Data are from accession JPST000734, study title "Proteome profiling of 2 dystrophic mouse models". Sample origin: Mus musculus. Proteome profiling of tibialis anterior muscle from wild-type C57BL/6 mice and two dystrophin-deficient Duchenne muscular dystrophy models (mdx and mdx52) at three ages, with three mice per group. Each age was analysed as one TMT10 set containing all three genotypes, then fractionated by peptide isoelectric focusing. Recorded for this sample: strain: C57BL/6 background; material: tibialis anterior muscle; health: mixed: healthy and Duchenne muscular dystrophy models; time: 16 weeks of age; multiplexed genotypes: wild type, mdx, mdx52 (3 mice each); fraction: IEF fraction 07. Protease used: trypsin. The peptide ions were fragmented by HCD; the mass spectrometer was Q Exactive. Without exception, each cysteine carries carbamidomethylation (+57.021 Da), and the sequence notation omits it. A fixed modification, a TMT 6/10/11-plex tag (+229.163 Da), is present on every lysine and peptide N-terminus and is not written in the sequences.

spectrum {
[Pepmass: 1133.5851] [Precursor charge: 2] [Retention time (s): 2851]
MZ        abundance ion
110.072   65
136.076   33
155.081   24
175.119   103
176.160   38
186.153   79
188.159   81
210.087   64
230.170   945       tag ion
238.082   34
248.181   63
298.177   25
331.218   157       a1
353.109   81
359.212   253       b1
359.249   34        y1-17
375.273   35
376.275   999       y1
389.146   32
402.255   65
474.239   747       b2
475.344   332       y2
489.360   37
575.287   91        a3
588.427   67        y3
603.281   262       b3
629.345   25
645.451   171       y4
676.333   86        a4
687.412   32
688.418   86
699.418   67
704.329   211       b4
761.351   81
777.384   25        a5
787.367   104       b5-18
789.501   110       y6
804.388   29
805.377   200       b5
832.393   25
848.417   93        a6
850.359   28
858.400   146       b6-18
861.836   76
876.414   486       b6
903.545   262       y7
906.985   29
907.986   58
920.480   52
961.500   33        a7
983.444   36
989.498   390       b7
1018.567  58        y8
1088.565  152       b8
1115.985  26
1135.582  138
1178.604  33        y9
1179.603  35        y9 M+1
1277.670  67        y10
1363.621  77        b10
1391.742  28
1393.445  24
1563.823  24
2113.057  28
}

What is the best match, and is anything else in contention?
1. EDETTALVCDNGSGLVK (prob. 0.99)

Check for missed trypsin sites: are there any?
There are none.

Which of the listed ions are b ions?
b1, b2, b3, b4, b5, b6, b7, b8 and b10.

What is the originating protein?
Actin, alpha skeletal muscle (Acta1, P68134), residues 4 to 20.